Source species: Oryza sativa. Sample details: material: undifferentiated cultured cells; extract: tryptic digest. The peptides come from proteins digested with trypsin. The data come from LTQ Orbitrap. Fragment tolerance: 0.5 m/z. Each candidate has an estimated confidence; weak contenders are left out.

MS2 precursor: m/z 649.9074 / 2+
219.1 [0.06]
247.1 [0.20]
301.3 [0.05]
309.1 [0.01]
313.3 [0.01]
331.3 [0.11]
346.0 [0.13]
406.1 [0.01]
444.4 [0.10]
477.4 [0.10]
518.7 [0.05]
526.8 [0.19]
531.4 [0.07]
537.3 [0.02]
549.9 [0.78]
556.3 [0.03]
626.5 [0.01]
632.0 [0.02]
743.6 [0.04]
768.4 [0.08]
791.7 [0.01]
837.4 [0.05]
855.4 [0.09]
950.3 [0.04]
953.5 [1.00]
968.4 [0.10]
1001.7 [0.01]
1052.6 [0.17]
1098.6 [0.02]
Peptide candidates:
1. VFVPLVLSLPSK: 0.99
PTMs: none; Formula: C64H107N13O15; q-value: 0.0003; Precursor neutral mass: 1297.800 Da
Peaks accounted for: 331.3 = y3 +PSK, 444.4 = y4 +L, 531.4 = y5 +S, 743.6 = y7 +VL, 953.5 = y9 +PL, 477.4 = y9++, 1052.6 = y10 +V, 526.8 = y10++, 247.1 = b2 +VF, 346.0 = b3 +V, 556.3 = b5 +PL, 768.4 = b7 +VL, 855.4 = b8 +S, 968.4 = b9 +L, 837.4 = b8-H2O, 219.1 = a2